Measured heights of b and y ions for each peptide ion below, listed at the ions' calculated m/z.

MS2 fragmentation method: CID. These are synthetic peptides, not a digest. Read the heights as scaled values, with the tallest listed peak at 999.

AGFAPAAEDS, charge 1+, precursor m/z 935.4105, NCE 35
421.16		10 (y4)
444.22		20 (b5)
515.26		80 (b6)
586.30		180 (b7)
589.25		999 (y6)
660.28		160 (y7)
715.34		300 (b8)
807.35		40 (y8)
830.37		460 (b9)

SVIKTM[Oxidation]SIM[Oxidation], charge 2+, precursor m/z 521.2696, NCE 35
166.05		874 (y1)
187.11		125 (b2)
214.65		16 (b4²⁺)
265.17		125 (b5²⁺)
279.14		109 (y2)
300.19		109 (b3)
366.17		125 (y3)
382.20		31 (b7²⁺)
428.29		406 (b4)
438.75		203 (b8²⁺)
477.75		62 (y8²⁺)
513.20		999 (y4)
529.33		47 (b5)
614.25		265 (y5)
676.37		140 (b6)
742.35		281 (y6)
763.40		94 (b7)
855.43		531 (y7)
876.49		952 (b8)

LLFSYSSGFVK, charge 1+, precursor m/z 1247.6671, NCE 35
374.24		20 (b3)
393.25		30 (y3)
450.27		250 (y4)
461.28		70 (b4)
537.30		380 (y5)
624.34		809 (y6)
711.37		40 (b6)
787.40		420 (y7)
798.40		20 (b7)
855.42		160 (b8)
874.43		719 (y8)
1002.49		470 (b9)
1021.50		999 (y9)
1101.56		500 (b10)
1134.58		180 (y10)

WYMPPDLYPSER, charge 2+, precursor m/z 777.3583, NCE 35
350.15		230 (b2)
481.19		150 (b3)
488.25		170 (y4)
488.74		30 (y8²⁺)
537.27		999 (y9²⁺)
578.24		20 (b4)
602.79		350 (y10²⁺)
651.31		80 (y5)
684.32		20 (y11²⁺)
764.39		50 (y6)
879.42		20 (y7)
903.41		50 (b7)
976.47		80 (y8)
1066.47		110 (b8)
1073.53		839 (y9)
1204.57		180 (y10)

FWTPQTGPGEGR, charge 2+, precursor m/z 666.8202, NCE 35
232.14		34 (y2)
334.15		236 (b2)
401.20		11 (y8²⁺)
435.20		314 (b3)
449.72		180 (y9²⁺)
500.25		292 (y10²⁺)
515.26		56 (y5)
572.28		135 (y6)
593.29		45 (y11²⁺)
673.33		79 (y7)
761.36		56 (b6)
801.38		34 (y8)
818.38		22 (b7)
898.44		999 (y9)
999.49		415 (y10)
1101.50		45 (b10)
1158.52		22 (b11)
1185.56		11 (y11)

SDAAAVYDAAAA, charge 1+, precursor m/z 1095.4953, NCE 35
515.25		20 (b6)
581.26		30 (y6)
678.31		40 (b7)
793.34		50 (b8)
864.37		190 (b9)
935.41		659 (b10)
1006.45		999 (b11)

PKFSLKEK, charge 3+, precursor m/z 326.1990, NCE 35
147.11		191 (y1)
202.63		32 (y3²⁺)
226.15		202 (b2)
230.63		32 (b4²⁺)
259.17		128 (y4²⁺)
276.16		149 (y2)
287.17		96 (b5²⁺)
302.69		106 (y5²⁺)
351.22		170 (b6²⁺)
373.22		106 (b3)
376.22		999 (y6²⁺)
404.25		255 (y3)
415.74		521 (b7²⁺)
440.27		935 (y7²⁺)
460.26		64 (b4)
517.33		106 (y4)
573.34		64 (b5)
604.37		138 (y5)
751.43		21 (y6)